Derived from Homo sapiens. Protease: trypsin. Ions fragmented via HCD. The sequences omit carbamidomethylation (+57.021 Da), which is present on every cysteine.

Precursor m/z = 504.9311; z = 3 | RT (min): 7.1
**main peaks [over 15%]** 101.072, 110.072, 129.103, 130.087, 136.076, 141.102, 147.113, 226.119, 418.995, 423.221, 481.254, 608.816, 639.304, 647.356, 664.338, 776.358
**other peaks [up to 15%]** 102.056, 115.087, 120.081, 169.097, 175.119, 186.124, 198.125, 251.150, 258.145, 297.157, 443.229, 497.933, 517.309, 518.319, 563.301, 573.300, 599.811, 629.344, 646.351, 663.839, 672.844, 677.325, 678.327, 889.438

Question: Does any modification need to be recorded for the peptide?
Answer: None to report.

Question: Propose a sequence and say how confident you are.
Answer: APQAAGKIHTDFEK
Probability correct: 0.99

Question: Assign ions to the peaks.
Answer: imm(Q) = 101.07, imm(E) = 102.06, imm(H) = 110.07, imm(F) = 120.08, y1-H2O = 129.10, y1-NH3 = 130.09, a2 = 141.10, y1 = 147.11, b2 = 169.10, internal GK = 186.12, internal PQ-CO = 198.13, internal PQ = 226.12, internal IH = 251.15, y2-H2O = 258.15, b3 = 297.16, y3 = 423.22, y13^3 = 481.25, y10^2 = 573.30, y11-H2O^2 = 599.81, y11^2 = 608.82, y5 = 639.30, y12-H2O^2 = 663.84, y12-NH3^2 = 664.34, y12^2 = 672.84, y6 = 776.36, y7 = 889.44